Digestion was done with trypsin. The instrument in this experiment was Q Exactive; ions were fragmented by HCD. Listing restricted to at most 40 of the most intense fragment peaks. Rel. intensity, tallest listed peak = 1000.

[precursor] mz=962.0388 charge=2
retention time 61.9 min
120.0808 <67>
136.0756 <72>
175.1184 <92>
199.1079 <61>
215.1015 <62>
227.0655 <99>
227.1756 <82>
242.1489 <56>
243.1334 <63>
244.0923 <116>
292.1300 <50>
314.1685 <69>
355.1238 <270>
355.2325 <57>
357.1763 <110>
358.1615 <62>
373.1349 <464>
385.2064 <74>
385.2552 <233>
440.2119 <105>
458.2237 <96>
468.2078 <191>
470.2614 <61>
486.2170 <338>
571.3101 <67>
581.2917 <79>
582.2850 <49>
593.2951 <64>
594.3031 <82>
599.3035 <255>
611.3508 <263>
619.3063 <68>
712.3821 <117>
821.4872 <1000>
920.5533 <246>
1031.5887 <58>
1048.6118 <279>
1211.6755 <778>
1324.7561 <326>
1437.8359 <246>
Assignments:
m/z 821.4872: y7
m/z 1211.6755: y10
m/z 373.1349: b3
m/z 486.2170: b4
m/z 1324.7561: y11
m/z 1048.6118: y9
m/z 355.1238: b3-H2O
m/z 611.3508: y5
m/z 599.3035: b5
m/z 1437.8359: y12
m/z 920.5533: y8
m/z 385.2552: y3
m/z 468.2078: b4-H2O
m/z 712.3821: b6
m/z 244.0923: DQ internal
m/z 357.1763: DQI internal
m/z 227.0655: b2-H2O
m/z 458.2237: a4
m/z 175.1184: y1
m/z 227.1756: IL internal
m/z 581.2917: b5-H2O
m/z 136.0756: immonium Y
m/z 571.3101: a5
m/z 470.2614: DQIL internal
m/z 1031.5887: y9-NH3
m/z 355.2325: QIL internal
m/z 242.1489: QI internal
m/z 292.1300: YQ internal
Sequence: EDQILIYQVPIPEPLR, probability 0.99
Calculated mass: 1922.0513 Da
Mass error: +6.1 ppm
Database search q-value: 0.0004
Order not shown by the fragments: E1-Q3, P10-I11, P12-E13, P14-L15